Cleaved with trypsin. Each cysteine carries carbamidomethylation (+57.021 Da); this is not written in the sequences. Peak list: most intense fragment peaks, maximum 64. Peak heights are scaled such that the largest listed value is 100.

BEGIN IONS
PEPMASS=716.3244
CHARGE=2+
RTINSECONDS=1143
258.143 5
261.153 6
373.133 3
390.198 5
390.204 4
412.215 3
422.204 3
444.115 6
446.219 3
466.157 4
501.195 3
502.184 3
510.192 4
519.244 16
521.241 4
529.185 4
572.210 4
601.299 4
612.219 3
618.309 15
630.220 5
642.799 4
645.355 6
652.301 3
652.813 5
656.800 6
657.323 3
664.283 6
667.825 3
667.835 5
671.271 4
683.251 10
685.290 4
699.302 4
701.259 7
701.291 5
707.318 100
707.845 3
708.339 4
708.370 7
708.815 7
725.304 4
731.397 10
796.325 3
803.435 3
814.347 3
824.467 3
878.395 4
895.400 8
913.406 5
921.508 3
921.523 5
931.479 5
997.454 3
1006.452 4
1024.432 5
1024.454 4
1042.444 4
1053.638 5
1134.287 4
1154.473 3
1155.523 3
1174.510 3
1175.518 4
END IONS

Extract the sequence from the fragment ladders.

The precursor ion (m/z 716.3244, charge 2+) has a neutral mass of 1430.634 Da.

y ions read from the C-terminal end; the starting point is water plus a proton (19.018):
y2 261.153: +242.135 = a gap consistent with E + L/I, or K + N
y3 390.198: +129.045 = E
y4 519.244: +129.046 = E
y5 618.309: +99.065 = V
y6 731.397: +113.088 = L/I
y8 931.479: +200.082 = a gap consistent with A + E
y9 1174.510: +243.031 = Y(+79.97)
Subtract the last y ion from the whole peptide (MH+): 257.13 = a gap consistent with A + W, or E + K, or R + T

b ions read from the N-terminal end; the starting point is a proton (1.007):
b2 258.143: +257.136 = a gap consistent with A + W, or E + K, or R + T
b ion 630.220: +372.077 = residues not identified by this step
b ion 701.259: +71.039 = A
b ion 814.347: +113.088 = L/I
b ion 913.406: +99.059 = V
b ion 1042.444: +129.038 = E
The gap from the last b ion to the whole peptide (MH+, less water) is 371.19, which corresponds to residues not identified by this step

Across the two ladders, b 630.220 to the complement of y 931.479: 129.05 = E

The steps fix [gap 257.136]Y(+79.97)EALVEE[gap 242.135], where a mass stands for residues that they leave open. Read L as L or I.

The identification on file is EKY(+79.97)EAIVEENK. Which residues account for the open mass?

EK weighs 257.138, for the gap of 257.136.
NK weighs 242.138, for the gap of 242.135.
Peptide mass: 1430.633 Da (calculated).

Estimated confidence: secure
Annotated peaks:
258.143  b2
261.153  y2
390.198  y3
444.115  internal Y(+79.97)EA
519.244  y4
572.210  internal KY(+79.97)EA
618.309  y5
630.220  b4
642.799  y10-H2O²⁺
683.251  b5-H2O
701.259  b5
707.318  prec-H2O²⁺
731.397  y6
796.325  b6-H2O
814.347  b6
895.400  b7-H2O
913.406  b7
931.479  y8
1024.432  b8-H2O
1042.444  b8
1154.473  b9-NH3
1174.510  y9
1175.518  y9 13C